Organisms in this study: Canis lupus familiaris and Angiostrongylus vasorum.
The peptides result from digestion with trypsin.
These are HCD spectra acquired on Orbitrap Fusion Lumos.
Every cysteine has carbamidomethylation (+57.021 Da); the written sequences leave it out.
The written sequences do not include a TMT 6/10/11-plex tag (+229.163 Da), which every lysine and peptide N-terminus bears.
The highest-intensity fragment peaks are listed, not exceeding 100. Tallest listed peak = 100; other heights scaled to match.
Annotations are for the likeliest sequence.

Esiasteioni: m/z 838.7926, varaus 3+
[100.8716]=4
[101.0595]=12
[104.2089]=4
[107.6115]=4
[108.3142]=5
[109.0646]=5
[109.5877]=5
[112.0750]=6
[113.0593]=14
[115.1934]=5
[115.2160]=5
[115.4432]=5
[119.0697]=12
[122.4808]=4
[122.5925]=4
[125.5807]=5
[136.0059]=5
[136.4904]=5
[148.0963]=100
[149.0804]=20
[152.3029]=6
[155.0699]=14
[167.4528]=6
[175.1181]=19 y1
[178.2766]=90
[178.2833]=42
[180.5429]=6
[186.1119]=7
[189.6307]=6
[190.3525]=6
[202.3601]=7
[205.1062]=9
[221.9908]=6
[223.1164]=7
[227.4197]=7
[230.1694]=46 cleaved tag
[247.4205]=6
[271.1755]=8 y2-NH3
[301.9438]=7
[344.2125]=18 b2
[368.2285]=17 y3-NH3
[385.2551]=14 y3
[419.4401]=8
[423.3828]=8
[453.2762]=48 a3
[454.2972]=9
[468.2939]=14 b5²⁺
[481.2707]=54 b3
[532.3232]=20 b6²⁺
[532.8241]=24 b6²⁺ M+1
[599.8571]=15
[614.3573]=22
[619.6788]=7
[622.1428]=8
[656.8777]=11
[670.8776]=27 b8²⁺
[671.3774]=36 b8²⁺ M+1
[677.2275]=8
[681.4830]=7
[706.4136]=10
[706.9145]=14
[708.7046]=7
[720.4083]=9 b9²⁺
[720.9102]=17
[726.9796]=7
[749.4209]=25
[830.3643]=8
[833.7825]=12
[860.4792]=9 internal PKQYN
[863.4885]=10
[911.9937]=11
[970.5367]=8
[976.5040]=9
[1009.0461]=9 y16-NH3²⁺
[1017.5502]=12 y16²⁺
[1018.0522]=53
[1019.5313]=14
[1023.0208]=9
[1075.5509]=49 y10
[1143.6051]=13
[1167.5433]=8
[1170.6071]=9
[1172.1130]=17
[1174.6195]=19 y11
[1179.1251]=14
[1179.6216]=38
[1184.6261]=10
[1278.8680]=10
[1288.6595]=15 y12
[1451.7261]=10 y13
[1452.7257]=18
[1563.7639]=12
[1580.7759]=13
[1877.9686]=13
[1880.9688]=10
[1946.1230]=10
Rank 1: GGHPKQYNVGPSASQYPLR
ID confidence: near certain, 99%
Modified residues: only the fixed ones
Elemental formula: C107[13C]8H178N30[15N]2O31
Cleavages seen: 9 of 18
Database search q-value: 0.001
Precursor neutral mass: 2513.356 Da
Residues whose order the peaks leave open: G1-G2, P4-K5, G10-Y16, P17-L18